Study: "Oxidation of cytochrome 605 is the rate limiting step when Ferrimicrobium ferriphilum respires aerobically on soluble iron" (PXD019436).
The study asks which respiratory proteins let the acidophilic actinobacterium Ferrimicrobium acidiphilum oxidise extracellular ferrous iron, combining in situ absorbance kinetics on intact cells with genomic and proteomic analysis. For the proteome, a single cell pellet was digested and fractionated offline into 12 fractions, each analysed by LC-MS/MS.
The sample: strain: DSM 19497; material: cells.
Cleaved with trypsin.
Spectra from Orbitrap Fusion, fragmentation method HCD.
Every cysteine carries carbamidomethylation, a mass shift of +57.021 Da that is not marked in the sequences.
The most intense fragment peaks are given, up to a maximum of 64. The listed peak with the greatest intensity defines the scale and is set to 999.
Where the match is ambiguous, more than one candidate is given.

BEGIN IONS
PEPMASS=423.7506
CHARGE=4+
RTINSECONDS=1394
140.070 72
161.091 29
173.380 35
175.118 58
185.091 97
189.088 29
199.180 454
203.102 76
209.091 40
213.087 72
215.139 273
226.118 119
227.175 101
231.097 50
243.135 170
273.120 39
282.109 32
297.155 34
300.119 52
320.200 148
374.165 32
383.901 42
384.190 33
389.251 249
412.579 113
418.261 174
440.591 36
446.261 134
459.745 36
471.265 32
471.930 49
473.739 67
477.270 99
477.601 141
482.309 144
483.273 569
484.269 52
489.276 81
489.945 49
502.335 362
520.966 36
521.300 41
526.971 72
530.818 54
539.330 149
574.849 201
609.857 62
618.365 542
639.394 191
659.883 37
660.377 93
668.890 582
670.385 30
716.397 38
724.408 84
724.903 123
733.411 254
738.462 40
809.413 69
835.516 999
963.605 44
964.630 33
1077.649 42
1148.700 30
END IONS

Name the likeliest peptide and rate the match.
{"IIETSANKPVHLTLR": 0.99}

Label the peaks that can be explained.
- y7, 835.516
- y12^2+, 668.890
- y11^2+, 618.365
- a2, 199.180
- y4, 502.335
- LT internal, 215.139
- y13^2+, 733.411
- y3, 389.251
- y10^2+, 574.849
- y5, 639.394
- y7^2+, 418.261
- IE internal, 243.135
- y9^2+, 539.330
- y5^2+, 320.200
- y8^2+, 482.309
- y12^3+, 446.261
- y13-NH3^2+, 724.903
- y11^3+, 412.579
- b2, 227.175
- y12-NH3^2+, 660.377
- y13-H2O^2+, 724.408
- y13^3+, 489.276
- ET-CO internal, 203.102
- ET-H2O internal, 213.087
- y14^3+, 526.971
- y11-NH3^2+, 609.857
- y1, 175.118
- y9-NH3^2+, 530.818
- ET internal, 231.097
- y8, 963.605
- y9, 1077.649
- y6, 738.462
- SAN internal, 273.120
- y12-H2O^2+, 659.883
- TSAN internal, 374.165
- y10, 1148.700
- TS-CO internal, 161.091
- TS internal, 189.088